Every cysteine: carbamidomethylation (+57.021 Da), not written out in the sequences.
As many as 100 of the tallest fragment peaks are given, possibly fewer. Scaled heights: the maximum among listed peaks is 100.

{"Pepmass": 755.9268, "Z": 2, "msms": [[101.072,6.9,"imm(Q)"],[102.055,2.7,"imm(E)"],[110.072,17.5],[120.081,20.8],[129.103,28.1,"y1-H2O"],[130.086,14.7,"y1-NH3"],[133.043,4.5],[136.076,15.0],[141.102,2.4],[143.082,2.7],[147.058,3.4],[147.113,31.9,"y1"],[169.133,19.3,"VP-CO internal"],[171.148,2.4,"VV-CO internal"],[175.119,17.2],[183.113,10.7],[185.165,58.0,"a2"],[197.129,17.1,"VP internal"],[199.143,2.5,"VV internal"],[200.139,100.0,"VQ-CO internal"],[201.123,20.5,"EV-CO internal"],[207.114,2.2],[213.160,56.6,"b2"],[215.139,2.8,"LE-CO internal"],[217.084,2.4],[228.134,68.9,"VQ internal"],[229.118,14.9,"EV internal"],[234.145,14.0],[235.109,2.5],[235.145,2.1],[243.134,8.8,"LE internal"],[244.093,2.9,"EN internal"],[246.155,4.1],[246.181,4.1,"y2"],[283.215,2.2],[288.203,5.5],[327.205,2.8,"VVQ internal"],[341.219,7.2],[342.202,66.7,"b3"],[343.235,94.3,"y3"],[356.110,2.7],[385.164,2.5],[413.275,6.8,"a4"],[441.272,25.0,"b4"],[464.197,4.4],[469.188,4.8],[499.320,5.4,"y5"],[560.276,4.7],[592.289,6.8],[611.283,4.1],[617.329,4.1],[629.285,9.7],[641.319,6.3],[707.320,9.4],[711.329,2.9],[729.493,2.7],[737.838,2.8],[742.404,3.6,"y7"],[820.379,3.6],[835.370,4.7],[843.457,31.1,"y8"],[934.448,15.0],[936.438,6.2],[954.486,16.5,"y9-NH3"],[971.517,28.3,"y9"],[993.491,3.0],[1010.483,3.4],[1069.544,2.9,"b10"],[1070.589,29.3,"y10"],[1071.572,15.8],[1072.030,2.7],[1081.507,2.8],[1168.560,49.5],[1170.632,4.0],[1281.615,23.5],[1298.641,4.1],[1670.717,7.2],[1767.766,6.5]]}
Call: VLEVVQTENGVPVK, very high, 99%
Mods: none; Formula: C67H115N17O22; Bond coverage: 11 of 13; Source protein: Coatomer subunit delta (Tb08.5H5.420, Q57UJ7); Residues whose order the peaks leave open: V1-L2, E8-N9

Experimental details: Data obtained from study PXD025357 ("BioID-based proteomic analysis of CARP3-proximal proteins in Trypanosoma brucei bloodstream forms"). Derived from Trypanosoma brucei. Sample details: material: cells; time: bloodstream form. Protease: trypsin. The instrument used was Q Exactive. Note that fragments of known charge are reported as if singly charged.